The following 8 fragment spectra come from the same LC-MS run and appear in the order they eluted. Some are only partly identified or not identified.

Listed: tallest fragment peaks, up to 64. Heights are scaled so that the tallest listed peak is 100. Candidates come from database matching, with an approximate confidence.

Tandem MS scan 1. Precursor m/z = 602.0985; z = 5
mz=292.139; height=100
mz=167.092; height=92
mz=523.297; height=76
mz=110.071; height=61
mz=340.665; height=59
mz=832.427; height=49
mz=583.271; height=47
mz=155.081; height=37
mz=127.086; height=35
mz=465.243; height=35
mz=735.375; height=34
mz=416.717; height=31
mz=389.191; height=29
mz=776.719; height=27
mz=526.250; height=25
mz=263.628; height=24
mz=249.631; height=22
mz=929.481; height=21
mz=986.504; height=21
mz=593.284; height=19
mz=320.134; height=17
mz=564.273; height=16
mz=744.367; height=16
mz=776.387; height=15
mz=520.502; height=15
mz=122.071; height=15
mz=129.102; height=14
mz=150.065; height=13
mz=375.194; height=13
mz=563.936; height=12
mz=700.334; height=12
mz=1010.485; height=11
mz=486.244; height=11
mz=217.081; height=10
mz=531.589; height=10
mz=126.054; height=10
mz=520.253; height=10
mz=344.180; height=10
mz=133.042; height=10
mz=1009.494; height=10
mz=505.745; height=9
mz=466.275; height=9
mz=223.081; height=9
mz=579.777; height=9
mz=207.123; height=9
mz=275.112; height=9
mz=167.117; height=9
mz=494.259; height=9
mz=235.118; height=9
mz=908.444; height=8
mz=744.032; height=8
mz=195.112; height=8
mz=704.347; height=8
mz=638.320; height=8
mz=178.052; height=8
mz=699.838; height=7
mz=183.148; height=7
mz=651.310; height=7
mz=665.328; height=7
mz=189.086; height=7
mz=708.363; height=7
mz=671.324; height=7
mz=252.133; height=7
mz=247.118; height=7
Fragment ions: H immonium = 110.071 | int GP-CO = 127.086 | C(cam) immonium = 133.042 | int GP = 155.081 | int PP-CO = 167.117 | int PP = 195.112 | a2 = 207.123 | b2 = 235.118 | int GPP = 252.133 | b4^2+ = 263.628 | b5^2+ = 292.139 | b6^2+ = 340.665 | y11^3+ = 375.194 | b7^2+ = 389.191 | y8^2+ = 416.717 | y9^2+ = 465.243 | y4 = 466.275 | int PHGPP = 486.244 | b9^2+ = 494.259 | y5 = 523.297 | b4 = 526.250 | b15^3+ = 531.589 | b16^3+ = 563.936 | b16^3+ isotope = 564.273 | b5 = 583.271 | y6 = 638.320 | b12^2+ = 651.310 | b13^2+ = 699.838 | b13^2+ isotope = 700.334 | y7 = 735.375 | y22^3+ = 744.032 | y22^3+ isotope = 744.367 | y23^3+ = 776.387 | y23^3+ isotope = 776.719 | y8 = 832.427 | y9 = 929.481 | y10 = 986.504 | y20^2+ = 1010.485
Sequence: HPPH[+57.0215]GPPPLGPC[+57.0215]PHGPPPHGPPPDGPPPR, probability 65%; else H[+57.0215]PPHGPPPLGPC[+57.0215]PHGPPPHGPPPDGPPPR, probability 5%
These differ only in where the modification sits.
Precursor neutral mass: 3005.456 Da

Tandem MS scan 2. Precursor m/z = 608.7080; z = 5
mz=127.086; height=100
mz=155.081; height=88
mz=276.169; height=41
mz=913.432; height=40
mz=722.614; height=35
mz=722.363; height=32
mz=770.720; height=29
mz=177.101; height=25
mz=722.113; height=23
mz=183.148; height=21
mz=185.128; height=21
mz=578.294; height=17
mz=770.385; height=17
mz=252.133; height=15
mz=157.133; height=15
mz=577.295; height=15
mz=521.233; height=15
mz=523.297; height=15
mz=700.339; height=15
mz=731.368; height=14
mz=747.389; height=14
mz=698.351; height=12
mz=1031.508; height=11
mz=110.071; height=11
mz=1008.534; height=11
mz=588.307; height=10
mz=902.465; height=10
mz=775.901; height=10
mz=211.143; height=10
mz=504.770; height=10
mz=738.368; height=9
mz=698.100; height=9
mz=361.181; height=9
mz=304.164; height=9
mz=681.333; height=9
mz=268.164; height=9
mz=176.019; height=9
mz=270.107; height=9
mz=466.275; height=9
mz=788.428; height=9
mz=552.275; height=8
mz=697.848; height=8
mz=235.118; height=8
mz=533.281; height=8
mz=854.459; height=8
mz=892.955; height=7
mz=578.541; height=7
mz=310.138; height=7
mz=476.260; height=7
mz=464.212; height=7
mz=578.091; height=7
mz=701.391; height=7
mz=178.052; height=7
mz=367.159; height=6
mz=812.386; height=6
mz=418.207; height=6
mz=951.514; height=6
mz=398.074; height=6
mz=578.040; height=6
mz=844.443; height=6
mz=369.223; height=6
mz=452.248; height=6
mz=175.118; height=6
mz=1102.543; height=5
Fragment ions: H immonium = 110.071 | a2 = 127.086 | b2 = 155.081 | y1 = 175.118 | int PL-CO = 183.148 | int PL = 211.143 | int PH = 235.118 | b3 = 252.133 | int GPL = 268.164 | int PDG = 270.107 | int PPD = 310.138 | int PPDG = 367.159 | y3 = 369.223 | b5 = 464.212 | y4 = 466.275 | y9^2+ = 476.260 | y10^2+ = 504.770 | b6 = 521.233 | y5 = 523.297 | int PPDGPL = 577.295 | y19^3+ = 681.333 | y20^3+ = 700.339 | b8 = 731.368 | y14^2+ = 747.389 | y22^3+ = 770.385 | y22^3+ isotope = 770.720 | y15^2+ = 775.901 | y8 = 854.459 | y17^2+ = 892.955 | y9 = 951.514 | y10 = 1008.534
Sequence: GPPPDGPLPLGPC[+57.0215]PHGPPPH[+57.0215]GPPPHGPPPR, probability 65%; else GPPPDGPLPLGPC[+57.0215]PH[+57.0215]GPPPHGPPPHGPPPR, probability 5%
These differ only in where the modification sits.
Precursor neutral mass: 3038.504 Da

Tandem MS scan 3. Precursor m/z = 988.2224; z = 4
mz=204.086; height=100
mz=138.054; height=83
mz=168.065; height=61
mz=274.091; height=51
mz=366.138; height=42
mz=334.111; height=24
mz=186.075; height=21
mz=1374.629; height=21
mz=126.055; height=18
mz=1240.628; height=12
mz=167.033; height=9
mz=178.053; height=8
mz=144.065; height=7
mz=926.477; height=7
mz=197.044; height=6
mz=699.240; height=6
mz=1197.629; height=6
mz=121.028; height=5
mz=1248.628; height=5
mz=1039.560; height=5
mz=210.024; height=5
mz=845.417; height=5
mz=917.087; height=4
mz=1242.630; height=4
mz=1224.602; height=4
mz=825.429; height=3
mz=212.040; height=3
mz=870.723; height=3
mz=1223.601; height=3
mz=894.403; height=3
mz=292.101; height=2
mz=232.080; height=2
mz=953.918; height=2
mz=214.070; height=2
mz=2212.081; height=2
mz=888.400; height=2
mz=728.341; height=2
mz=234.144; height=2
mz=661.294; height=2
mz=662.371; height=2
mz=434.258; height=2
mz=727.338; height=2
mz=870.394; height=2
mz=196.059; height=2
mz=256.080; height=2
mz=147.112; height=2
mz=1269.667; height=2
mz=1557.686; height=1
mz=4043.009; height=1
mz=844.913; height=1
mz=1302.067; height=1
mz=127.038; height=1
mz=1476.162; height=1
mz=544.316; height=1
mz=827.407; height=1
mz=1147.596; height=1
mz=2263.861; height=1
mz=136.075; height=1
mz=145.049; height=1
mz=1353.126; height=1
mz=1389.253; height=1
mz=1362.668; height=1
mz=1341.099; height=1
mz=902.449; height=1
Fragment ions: Y immonium = 136.075 | y1 = 147.112 | y2 = 234.144 | y4 = 434.258 | y6 = 662.371 | y7 = 825.429 | b22^3+ = 870.723 | b23^3+ = 894.403 | y8 = 926.477 | y9 = 1039.560 | y11 = 1197.629 | b23^2+ = 1341.099
Sequence: LTDQNQDRYEVPHEHVQSFN[+0.9840]GNAASALTYEVTVSK as its M+1 isotope, probability 55%; else LTDQN[+0.9840]QDRYEVPHEHVQSFNGNAASALTYEVTVSK as its M+1 isotope, probability 10%; else LTDQNQDRYEVPHEHVQSFNGN[+0.9840]AASALTYEVTVSK as its M+1 isotope, probability 10%; else LTDQNQDRYEVPHEHVQSFNGNAASALTYEVTVSK as its M+2 isotope, probability 5%
The 1 Da shift has two readings: isotope or deamidation.
Precursor neutral mass: 3948.860 Da (M+1 peak)

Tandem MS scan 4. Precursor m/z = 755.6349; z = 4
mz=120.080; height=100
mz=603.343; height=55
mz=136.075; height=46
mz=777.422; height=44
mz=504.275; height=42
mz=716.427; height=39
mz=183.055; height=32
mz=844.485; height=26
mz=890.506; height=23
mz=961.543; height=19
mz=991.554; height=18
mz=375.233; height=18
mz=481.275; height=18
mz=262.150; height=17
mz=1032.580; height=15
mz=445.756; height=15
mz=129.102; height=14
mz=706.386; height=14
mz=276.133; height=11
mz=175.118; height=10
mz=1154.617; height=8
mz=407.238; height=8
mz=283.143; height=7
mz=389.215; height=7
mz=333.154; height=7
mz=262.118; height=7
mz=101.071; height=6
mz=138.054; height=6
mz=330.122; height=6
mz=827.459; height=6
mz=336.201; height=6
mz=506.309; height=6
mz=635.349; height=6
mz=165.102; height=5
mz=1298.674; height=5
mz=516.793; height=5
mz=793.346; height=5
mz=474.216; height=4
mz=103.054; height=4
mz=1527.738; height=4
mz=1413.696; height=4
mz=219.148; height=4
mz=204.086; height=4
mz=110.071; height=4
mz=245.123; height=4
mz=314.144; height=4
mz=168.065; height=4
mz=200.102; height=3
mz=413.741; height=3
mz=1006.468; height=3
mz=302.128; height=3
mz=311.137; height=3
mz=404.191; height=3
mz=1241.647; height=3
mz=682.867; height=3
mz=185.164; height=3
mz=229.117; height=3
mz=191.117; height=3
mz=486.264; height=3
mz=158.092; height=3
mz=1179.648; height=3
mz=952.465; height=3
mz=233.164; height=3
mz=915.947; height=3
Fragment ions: Q immonium = 101.071 | H immonium = 110.071 | F immonium = 120.080 | Y immonium = 136.075 | y1-NH3 = 158.092 | y1 = 175.118 | int AQ = 200.102 | int VE = 229.117 | y2-NH3 = 245.123 | int FN = 262.118 | y2 = 262.150 | int FQ = 276.133 | int YF-CO = 283.143 | int YF = 311.137 | int NAQ = 314.144 | int AFN = 333.154 | b3 = 336.201 | y3 = 375.233 | b8^2+ = 389.215 | int AAFN = 404.191 | b4 = 407.238 | y7-H2O^2+ = 413.741 | b9^2+ = 445.756 | b10^2+ = 481.275 | y4-H2O = 486.264 | y4 = 504.275 | b5 = 506.309 | b11^2+ = 516.793 | y5 = 603.343 | b6 = 635.349 | b14^2+ = 682.867 | b7 = 706.386 | y6 = 716.427 | b8 = 777.422 | y7-NH3 = 827.459 | y7 = 844.485 | b9 = 890.506 | b10 = 961.543 | y8 = 991.554 | b20-NH3^2+ = 1006.468 | b11 = 1032.580 | y9 = 1154.617 | b12 = 1179.648 | y10 = 1241.647 | y11 = 1298.674 | y12 = 1413.696 | y13 = 1527.738
Sequence: VVHAVEAALAAFNAQNN[+0.9840]GSYFQLVEISR, probability 85%
Share of listed intensity explained: 86% | Organism: Equus caballus | Precursor neutral mass: 3018.510 Da

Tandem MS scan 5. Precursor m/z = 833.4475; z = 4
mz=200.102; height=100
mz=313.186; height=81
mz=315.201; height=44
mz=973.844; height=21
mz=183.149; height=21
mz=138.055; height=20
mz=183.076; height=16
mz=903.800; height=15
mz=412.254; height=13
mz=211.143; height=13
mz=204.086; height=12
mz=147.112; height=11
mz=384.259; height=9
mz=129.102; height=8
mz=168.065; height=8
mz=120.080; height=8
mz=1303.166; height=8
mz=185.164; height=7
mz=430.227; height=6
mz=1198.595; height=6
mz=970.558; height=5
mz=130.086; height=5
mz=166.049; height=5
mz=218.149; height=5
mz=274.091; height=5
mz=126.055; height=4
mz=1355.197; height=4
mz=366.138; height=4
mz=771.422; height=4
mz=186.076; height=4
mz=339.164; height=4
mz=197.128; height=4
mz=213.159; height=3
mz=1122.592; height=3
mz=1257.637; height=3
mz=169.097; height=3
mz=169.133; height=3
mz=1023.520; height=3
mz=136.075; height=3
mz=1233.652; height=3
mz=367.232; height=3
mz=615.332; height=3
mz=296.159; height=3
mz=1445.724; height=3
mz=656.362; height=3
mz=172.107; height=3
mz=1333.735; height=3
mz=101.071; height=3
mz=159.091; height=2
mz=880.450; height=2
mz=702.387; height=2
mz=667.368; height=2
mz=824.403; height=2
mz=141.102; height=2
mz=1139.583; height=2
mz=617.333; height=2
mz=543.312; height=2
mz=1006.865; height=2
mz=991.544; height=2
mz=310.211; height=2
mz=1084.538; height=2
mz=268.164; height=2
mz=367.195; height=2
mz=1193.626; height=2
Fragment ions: Q immonium = 101.071 | F immonium = 120.080 | y1-H2O = 129.102 | y1-NH3 = 130.086 | int PA-CO = 141.102 | y1 = 147.112 | int PA = 169.097 | int VP-CO = 169.133 | a2 = 172.107 | b2-NH3 = 183.076 | int PL-CO = 183.149 | int LV-CO = 185.164 | int VP = 197.128 | b2 = 200.102 | int PL = 211.143 | int LV = 213.159 | y2 = 218.149 | b3-NH3 = 296.159 | int LVP = 310.211 | b3 = 313.186 | y3 = 315.201 | a4 = 384.259 | b4 = 412.254 | y4 = 430.227 | y5 = 543.312 | y11^2+ = 615.332 | y7 = 771.422 | y25^3+ = 903.800 | y9 = 970.558 | y27^3+ = 973.844 | y28^3+ = 1006.865 | y25^2+ = 1355.197 | y13 = 1445.724
Sequence: AQLVPLPVSVH[+57.0215]VEFAVAATDC[+57.0215]VAKEVIDPAK, probability 30%
Precursor neutral mass: 3329.761 Da

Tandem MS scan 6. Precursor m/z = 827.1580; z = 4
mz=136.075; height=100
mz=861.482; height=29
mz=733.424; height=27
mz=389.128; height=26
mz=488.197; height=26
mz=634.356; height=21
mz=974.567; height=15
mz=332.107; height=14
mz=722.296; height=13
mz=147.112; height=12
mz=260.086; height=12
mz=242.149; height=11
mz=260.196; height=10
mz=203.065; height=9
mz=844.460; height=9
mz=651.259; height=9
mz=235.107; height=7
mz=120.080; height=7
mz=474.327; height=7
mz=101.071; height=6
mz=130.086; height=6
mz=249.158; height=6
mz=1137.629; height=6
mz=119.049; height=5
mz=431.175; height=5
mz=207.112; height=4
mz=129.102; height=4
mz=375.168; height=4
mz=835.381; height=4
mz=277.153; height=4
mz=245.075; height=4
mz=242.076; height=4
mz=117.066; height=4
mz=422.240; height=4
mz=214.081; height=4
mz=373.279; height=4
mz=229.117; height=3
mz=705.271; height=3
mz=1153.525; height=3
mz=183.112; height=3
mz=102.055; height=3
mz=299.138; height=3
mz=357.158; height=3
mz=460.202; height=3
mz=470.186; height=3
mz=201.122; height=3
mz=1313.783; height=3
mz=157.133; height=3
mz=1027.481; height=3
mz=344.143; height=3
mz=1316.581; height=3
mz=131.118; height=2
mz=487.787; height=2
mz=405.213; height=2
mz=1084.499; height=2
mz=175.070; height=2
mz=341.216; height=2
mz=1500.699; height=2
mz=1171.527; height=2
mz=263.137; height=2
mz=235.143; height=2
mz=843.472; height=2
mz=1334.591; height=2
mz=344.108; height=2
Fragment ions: Q immonium = 101.071 | E immonium = 102.055 | a1 = 117.066 | F immonium = 120.080 | y1-H2O = 129.102 | y1-NH3 = 130.086 | Y immonium = 136.075 | y1 = 147.112 | int TV-H2O = 183.112 | int TV = 201.122 | int YA-CO = 207.112 | int EV = 229.117 | int YA = 235.107 | int VY-CO = 235.143 | b2-H2O = 242.076 | int LQ = 242.149 | int DE = 245.075 | int YL-CO = 249.158 | b2 = 260.086 | y2 = 260.196 | int VY = 263.137 | int YL = 277.153 | int LQV = 341.216 | int DEV = 344.143 | int C[+57.0215]TL-H2O = 357.158 | y3 = 373.279 | int C[+57.0215]TL = 375.168 | b3 = 389.128 | int YLQ = 405.213 | y7-H2O^2+ = 422.240 | a4 = 460.202 | b4-H2O = 470.186 | y4 = 474.327 | y8^2+ = 487.787 | b4 = 488.197 | y5 = 634.356 | b5 = 651.259 | b6 = 722.296 | y6 = 733.424 | b7 = 835.381 | y7-H2O = 843.472 | y7-NH3 = 844.460 | y7 = 861.482 | y8 = 974.567 | y9 = 1137.629
Sequence: [+57.0215]-SDEVYALGAFDGLHTVEGSYYLQVC[+57.0215]TLLK, probability 70%
Precursor neutral mass: 3304.603 Da

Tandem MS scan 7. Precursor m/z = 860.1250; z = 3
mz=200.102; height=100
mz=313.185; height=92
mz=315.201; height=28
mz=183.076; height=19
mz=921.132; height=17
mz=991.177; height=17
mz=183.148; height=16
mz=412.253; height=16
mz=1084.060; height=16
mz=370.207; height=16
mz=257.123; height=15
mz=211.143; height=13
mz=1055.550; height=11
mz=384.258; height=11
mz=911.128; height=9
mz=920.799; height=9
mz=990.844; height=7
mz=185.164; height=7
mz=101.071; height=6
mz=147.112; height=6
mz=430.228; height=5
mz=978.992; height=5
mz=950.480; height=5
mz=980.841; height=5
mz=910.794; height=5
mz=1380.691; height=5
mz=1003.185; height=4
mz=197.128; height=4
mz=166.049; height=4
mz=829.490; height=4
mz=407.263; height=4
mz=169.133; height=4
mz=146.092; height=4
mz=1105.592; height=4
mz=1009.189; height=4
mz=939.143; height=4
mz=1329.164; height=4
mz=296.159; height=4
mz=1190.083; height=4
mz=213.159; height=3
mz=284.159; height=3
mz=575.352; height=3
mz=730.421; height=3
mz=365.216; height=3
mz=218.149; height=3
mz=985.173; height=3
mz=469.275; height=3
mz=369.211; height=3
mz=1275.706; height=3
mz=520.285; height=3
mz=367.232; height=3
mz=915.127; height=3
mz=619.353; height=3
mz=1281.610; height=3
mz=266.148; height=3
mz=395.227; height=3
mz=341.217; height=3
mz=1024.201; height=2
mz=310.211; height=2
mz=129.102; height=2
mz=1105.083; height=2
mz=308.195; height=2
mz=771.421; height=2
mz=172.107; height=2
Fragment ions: Q immonium = 101.071 | y1-H2O = 129.102 | y1 = 147.112 | int VP-CO = 169.133 | a2 = 172.107 | b2-NH3 = 183.076 | int PL-CO = 183.148 | int LV-CO = 185.164 | int VP = 197.128 | b2 = 200.102 | int PL = 211.143 | int LV = 213.159 | y2 = 218.149 | int PVS-H2O = 266.148 | int PVS = 284.159 | b3-NH3 = 296.159 | int PLP = 308.195 | int LVP = 310.211 | b3 = 313.185 | int QLV = 341.217 | a4 = 384.258 | b4-NH3 = 395.227 | int VPLP = 407.263 | b4 = 412.253 | y18^2+ = 978.992 | y20^2+ = 1084.060 | y12 = 1281.610
Sequence: AQLVPLPVSVH[+57.0215]VEFAVAATDC[+57.0215]VAK, probability 35%
Precursor neutral mass: 2577.353 Da

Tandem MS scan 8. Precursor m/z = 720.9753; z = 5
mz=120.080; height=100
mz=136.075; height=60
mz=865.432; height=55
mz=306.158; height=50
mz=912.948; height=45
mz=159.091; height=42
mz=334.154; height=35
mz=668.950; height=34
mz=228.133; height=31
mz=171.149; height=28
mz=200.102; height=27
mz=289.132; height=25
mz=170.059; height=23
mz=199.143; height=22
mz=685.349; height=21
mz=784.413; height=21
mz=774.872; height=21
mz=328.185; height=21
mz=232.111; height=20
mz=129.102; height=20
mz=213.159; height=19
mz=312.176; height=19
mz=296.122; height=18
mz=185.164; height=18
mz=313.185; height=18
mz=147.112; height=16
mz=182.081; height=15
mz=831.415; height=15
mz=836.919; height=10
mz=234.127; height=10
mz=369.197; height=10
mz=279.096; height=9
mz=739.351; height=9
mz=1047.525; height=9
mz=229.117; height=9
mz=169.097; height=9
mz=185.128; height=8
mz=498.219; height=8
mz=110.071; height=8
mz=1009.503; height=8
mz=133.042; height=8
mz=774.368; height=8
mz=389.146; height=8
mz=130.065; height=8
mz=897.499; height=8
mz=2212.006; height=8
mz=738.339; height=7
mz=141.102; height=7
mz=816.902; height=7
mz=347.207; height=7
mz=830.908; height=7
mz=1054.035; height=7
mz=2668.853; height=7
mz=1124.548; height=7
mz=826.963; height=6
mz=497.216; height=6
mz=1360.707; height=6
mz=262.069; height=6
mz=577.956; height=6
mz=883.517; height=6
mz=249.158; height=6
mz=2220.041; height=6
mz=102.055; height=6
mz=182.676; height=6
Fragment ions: E immonium = 102.055 | H immonium = 110.071 | F immonium = 120.080 | C(cam) immonium = 133.042 | a2 = 171.149 | b2 = 199.143 | int LGG = 228.133 | y2 = 312.176 | b3 = 328.185 | int VEC[+57.0215] = 389.146 | b7 = 685.349 | b8 = 784.413 | y14^2+ = 816.902 | y15^2+ = 865.432 | b9 = 897.499 | y8 = 1047.525
Sequence: VVEAGTQVLVEC[+57.0215]VLGGLFPASEAQVH[+57.0215]LALEDHR, probability 25%; else VVEAGTQVLVEC[+57.0215]VLGGLFPASEAQVHLALEDH[+57.0215]R, probability 10%
These differ only in where the modification sits.
Precursor neutral mass: 3599.840 Da

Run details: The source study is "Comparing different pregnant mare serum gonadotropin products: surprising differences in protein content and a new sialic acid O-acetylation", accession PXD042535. The sample was taken from Equus caballus. Conditions of this sample: material: pregnant mare serum gonadotropin product; product: company A. The peptides result from digestion with trypsin. The data come from Q Exactive.